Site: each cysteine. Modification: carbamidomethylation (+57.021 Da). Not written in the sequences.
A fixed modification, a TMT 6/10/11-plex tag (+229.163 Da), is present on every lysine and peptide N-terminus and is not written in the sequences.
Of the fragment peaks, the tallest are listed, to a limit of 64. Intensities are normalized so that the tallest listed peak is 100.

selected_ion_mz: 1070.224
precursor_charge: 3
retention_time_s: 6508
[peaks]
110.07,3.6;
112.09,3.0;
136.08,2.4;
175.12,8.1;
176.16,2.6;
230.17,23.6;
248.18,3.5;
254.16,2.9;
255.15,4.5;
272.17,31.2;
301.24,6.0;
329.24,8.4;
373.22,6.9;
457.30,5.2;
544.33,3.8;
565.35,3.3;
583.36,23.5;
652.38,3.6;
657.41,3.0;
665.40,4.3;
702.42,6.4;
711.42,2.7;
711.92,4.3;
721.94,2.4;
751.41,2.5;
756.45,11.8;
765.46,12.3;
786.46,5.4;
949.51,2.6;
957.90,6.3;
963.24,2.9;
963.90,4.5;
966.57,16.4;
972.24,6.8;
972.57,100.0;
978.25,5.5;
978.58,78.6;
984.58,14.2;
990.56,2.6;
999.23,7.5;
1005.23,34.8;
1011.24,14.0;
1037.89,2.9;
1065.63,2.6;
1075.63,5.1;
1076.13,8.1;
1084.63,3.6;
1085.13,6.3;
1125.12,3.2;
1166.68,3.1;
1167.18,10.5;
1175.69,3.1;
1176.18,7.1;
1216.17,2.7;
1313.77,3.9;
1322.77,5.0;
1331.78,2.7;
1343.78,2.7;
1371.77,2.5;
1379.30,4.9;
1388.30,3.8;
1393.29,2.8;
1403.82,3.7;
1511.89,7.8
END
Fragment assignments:
y(1): 175.12
y(2): 272.17
y(3): 373.22
y(5): 583.36
b(1): 329.24
b(2): 457.30
b(3): 544.33
b(4): 657.41
b(5): 786.46
b(8)^2+: 665.40
b(9)^2+: 721.94
y(2)-H2O: 254.16
y(2)-NH3: 255.15
y(5)-H2O: 565.35
y(6)-H3PO4: 652.38
y(7)-H3PO4: 765.46
y(11)-H3PO4^2+: 751.41
b(10)-H3PO4: 1511.89
b(10)-H3PO4^2+: 756.45
a(1): 301.24
imm R-NH3: 112.09
tag ion: 230.17
Best match: VQSLEGEKLS(ph)PKS(ph)DIS(ph)PLTPR
Confidence: high
Mods: phosphorylation on S10, phosphorylation on S13 and phosphorylation on S16; Monoisotopic mass: 3207.6203 Da; Bond coverage: 11 of 20; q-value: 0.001; Protein's organism: Mus musculus

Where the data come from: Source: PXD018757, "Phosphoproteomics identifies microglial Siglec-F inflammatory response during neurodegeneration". Taxonomy: Mus musculus. The sample: method: TMT labelled, phosphopeptide enrichment, LC-MS/MS. Protein cleavage by trypsin. The method of fragmentation was HCD.